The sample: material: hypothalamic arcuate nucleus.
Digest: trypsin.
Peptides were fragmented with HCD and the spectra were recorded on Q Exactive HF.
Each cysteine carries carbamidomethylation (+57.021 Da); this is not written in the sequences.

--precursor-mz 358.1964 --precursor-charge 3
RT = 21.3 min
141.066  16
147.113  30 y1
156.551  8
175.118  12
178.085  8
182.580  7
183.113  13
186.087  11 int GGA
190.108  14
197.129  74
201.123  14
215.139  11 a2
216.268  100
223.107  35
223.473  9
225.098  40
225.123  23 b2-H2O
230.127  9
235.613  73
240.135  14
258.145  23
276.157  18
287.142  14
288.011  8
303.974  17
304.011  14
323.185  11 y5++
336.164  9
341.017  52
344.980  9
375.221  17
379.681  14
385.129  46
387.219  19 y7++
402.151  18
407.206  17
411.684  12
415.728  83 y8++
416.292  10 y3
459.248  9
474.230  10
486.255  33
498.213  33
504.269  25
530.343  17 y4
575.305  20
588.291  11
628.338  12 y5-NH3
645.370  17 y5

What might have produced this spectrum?
ELGGADNIRK (prob. 99%)
Probably co-isolated: SHCIAEVEK, charge 3, m/z 358.17; its peaks: b2 225.098, y2 276.157, b3 385.129, b4 498.213, y4 504.269, y5 575.305